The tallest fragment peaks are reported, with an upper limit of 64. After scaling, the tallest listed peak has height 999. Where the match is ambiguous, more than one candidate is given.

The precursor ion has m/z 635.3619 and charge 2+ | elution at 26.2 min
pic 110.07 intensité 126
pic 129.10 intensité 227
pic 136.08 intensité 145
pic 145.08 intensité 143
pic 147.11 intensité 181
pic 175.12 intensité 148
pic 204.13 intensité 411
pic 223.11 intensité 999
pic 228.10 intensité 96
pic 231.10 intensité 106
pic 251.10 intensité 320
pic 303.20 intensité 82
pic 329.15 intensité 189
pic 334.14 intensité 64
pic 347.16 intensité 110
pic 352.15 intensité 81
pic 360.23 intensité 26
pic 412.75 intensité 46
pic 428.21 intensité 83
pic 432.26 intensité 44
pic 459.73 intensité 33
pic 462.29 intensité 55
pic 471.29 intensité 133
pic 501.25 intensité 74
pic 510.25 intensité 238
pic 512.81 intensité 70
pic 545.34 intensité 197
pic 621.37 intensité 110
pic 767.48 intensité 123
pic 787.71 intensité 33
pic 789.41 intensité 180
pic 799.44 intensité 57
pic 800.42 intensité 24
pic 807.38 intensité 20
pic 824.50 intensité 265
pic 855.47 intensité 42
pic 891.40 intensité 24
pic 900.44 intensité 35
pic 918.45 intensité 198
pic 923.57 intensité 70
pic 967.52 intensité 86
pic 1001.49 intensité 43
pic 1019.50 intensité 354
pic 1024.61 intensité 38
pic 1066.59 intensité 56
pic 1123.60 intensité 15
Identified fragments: y1 +K = 147.11 | y2 +G = 204.13 | y3 +V = 303.20 | y5 +PA = 471.29 | y8 +PKA = 767.48 | y9 +G = 824.50 | y9++ = 412.75 | y10 +V = 923.57 | y10++ = 462.29 | y11 +T = 1024.61 | y11++ = 512.81 | b4 = 347.16 | b9 = 799.44 | b11 +PA = 967.52 | b12 +V = 1066.59 | b13 +G = 1123.60 | y1-H2O = 129.10 | b3-H2O = 228.10 | b4-H2O = 329.15 | b5-H2O = 428.21
Leading candidate: SSATVGPKAPAVGK [very strong]
Calculated mass: 1268.7089 Da | Bond coverage: 8 of 13 | Protein: Histone H2AX (H2ax, P27661) | Location: 121-134 | Taxon: Mus musculus | Measured neutral mass: 1268.709 Da

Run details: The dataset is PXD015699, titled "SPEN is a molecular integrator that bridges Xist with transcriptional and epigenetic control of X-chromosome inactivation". Species of origin: Mus musculus. Sample conditions: material: nuclear extract; extract: GFP-trap immunoprecipitate. The proteins underwent trypsin digestion. Acquired on Q Exactive HF-X with HCD.